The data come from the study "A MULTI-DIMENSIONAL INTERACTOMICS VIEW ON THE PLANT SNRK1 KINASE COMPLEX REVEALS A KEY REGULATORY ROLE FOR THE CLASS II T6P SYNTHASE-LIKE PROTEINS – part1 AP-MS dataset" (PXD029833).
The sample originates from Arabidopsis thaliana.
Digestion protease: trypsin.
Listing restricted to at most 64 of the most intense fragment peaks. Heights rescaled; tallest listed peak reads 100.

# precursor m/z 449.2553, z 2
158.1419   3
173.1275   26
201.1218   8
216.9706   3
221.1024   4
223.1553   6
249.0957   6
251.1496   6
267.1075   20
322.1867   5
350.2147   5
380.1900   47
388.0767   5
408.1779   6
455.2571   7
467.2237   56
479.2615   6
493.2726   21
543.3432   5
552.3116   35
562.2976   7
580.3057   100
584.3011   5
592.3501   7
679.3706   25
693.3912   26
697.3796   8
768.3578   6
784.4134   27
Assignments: 455.2571: y4; 584.3011: y5; 697.3796: y6; 784.4134: y7; 201.1218: b2; 580.3057: b5; 693.3912: b6; 679.3706: y6-H2O; 562.2976: b5-H2O; 173.1275: a2; 552.3116: a5; 223.1553: internal-HI-CO; 249.0957: internal-EH-H2O; 251.1496: internal-HI; 267.1075: internal-EH; 350.2147: internal-HIV; 380.1900: internal-IEH; 467.2237: internal-SIEH; 493.2726: internal-IEHI
Rank 1: LSIEHIVS
Assignment confidence: confident, 99%
Formula: C40H68N10O13
Monoisotopic mass: 896.4967 Da
Cleavages seen: 6 of 7
Protein's organism: Arabidopsis thaliana
Measured neutral mass: 896.496 Da
Residues whose order the peaks leave open: V7-S8